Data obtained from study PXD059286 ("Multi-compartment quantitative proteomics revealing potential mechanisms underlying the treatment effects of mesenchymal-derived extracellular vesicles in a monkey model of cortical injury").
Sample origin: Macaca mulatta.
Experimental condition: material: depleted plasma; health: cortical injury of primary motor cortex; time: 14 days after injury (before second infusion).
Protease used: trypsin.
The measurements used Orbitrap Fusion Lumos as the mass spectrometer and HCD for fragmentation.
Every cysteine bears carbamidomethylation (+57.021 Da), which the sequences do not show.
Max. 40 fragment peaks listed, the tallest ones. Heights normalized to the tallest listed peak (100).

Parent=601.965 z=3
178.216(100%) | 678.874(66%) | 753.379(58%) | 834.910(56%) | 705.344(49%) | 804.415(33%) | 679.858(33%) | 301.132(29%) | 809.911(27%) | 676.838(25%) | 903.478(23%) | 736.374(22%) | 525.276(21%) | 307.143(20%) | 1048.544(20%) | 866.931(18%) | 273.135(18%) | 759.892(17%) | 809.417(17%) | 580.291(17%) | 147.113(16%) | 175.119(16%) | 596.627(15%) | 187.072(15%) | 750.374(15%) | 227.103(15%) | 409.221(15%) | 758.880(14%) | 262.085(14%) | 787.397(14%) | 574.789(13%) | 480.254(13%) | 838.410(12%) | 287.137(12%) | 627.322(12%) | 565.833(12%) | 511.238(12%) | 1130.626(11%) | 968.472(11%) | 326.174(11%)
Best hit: ADTCPEVKVVGLEGSDK - confident
Mods: only the fixed ones; Formula: C75H126N20O29S; Theoretical neutral mass: 1802.8720 Da; Observed mass: 1802.873 Da; Termini: one end was not made by the enzyme
Identified fragments:
147.113,y1
705.344,y7
804.415,y8
903.478,y9
1130.626,y11
565.833,y11++
678.874,y13++
758.880,y14++
809.417,y15++
866.931,y16++
187.072,b2
787.397,y8-NH3
750.374,y14-NH3++
326.174,PEV internal